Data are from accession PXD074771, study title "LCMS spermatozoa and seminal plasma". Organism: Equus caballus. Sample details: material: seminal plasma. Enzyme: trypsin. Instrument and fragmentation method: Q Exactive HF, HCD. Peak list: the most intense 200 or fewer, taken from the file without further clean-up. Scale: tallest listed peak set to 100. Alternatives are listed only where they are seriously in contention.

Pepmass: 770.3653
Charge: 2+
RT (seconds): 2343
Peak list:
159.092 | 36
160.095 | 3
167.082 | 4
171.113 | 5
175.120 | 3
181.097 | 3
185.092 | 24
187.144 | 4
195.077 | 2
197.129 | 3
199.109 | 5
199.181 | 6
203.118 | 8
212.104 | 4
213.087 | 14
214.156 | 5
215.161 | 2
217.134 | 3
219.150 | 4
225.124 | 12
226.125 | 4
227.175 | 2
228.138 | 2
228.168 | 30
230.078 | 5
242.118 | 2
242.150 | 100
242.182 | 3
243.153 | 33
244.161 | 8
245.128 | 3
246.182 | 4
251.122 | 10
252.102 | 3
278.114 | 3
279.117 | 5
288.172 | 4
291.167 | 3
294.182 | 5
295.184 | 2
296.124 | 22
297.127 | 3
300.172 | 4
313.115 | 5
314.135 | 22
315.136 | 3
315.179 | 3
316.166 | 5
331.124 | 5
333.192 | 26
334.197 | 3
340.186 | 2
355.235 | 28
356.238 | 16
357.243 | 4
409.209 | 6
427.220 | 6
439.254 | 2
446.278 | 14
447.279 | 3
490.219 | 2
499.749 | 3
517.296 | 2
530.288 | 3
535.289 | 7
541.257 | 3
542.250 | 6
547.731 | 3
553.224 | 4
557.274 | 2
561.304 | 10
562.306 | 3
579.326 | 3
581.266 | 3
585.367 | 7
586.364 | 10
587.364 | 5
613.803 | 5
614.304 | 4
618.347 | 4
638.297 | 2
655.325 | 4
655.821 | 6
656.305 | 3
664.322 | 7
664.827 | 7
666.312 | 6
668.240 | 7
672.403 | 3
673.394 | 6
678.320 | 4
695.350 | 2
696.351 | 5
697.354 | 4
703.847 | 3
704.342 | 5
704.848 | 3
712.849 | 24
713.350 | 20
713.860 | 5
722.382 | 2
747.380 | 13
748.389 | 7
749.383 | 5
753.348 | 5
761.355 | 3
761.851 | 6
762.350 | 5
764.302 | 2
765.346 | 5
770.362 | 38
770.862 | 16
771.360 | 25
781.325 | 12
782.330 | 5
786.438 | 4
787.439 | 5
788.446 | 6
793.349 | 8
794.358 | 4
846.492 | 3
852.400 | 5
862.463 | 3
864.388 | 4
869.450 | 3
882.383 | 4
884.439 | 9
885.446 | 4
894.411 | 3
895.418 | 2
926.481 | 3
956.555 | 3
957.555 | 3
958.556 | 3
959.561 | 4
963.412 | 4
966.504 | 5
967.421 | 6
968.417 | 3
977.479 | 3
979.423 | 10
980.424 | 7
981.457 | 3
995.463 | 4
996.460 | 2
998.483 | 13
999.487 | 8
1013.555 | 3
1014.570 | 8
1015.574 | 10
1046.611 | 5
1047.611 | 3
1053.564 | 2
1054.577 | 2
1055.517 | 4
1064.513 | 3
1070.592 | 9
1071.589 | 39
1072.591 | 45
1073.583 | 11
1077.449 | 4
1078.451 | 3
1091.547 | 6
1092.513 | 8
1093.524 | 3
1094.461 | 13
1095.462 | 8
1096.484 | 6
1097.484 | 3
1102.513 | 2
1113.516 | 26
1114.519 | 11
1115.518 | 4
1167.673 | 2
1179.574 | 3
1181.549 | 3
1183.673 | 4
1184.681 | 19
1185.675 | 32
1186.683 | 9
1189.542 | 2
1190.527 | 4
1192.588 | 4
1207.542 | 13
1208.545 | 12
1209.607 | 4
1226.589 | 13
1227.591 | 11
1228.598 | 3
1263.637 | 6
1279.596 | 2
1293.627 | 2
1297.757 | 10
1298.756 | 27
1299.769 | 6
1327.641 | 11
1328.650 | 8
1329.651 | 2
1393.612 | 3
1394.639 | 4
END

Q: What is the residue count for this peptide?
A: 12 residues long.

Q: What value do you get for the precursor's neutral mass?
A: It comes to 1538.716 Da, via (m/z − 1.00728) × 2.

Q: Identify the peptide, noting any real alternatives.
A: DPTLDNHWDLWK
ID confidence: 99%

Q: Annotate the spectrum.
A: 770.36 = p++ | 159.09 = immonium W | 333.19 = y(2)+ | 1113.52 = y(8)+ | 771.36 = p++ M+2 | 185.09 = a(2)+ | 712.85 = y(11)++ | 296.12 = b(3)-H2O+ | 314.14 = b(3)+ | 713.35 = y(11)++ M+1 | 770.86 = p++ M+1 | 213.09 = b(2)+ | 446.28 = y(3)+ | 747.38 = y(5)+ | 1226.59 = y(9)+ | 998.48 = y(7)+ | 1207.54 = b(10)+ | 1094.46 = b(9)+ | 1208.55 = b(10)+ M+1 | 1114.52 = y(8)+ M+1 | 1327.64 = y(10)+ | 1227.59 = y(9)+ M+1 | 979.42 = b(8)+ | 561.30 = y(4)+ | 884.44 = y(6)+ | 1095.46 = b(9)+ M+1 | 793.35 = b(7)+ | 1328.65 = y(10)+ M+1 | 999.49 = y(7)+ M+1 | 748.39 = y(5)+ M+1 | 664.83 = y(10)++ M+1 | 664.32 = y(10)++ | 980.42 = b(8)+ M+1 | 409.21 = b(4)-H2O+ | 761.85 = p-NH3++ | 427.22 = b(4)+ | 655.82 = y(10)-NH3++ | 542.25 = b(5)+ | 1096.48 = y(8)-NH3+ | 613.80 = y(9)++ | 704.34 = y(11)-NH3++ | 316.17 = y(2)-NH3+ | 762.35 = p-NH3++ M+1 | 655.33 = y(10)-H2O++ | 1115.52 = y(8)+ M+2 | 1190.53 = b(10)-NH3+ | 678.32 = internal-PTLDNH | 794.36 = b(7)+ M+1 | 1077.45 = b(9)-NH3+ | 885.45 = y(6)+ M+1 | 614.30 = y(9)++ M+1 | 703.85 = y(11)-H2O++ | 547.73 = b(9)++ | 761.36 = p-H2O++ | 562.31 = y(4)+ M+1 | 160.10 = immonium W M+1 | 981.46 = y(7)-NH3+ | 334.20 = y(2)+ M+1 | 704.85 = y(11)-NH3++ M+1 | 1097.48 = y(8)-NH3+ M+1 | 499.75 = y(7)++ | 1228.60 = y(9)+ M+2 | 447.28 = y(3)+ M+1 | 315.14 = b(3)+ M+1 | 1078.45 = b(9)-NH3+ M+1 | 1393.61 = b(11)+ | 297.13 = b(3)-H2O+ M+1 | 1329.65 = y(10)+ M+2 | 1189.54 = b(10)-H2O+ | 490.22 = b(8)++ | 195.08 = b(2)-H2O+
Apparently also in the isolation window: LQIIGGGINSPLEVK (2+), giving 242.15 = b(2)+ | 246.18 = y(2)+ | 355.24 = b(3)+ | 786.44 = y(7)+ | 1070.59 = y(11)+ | 1183.67 = y(12)+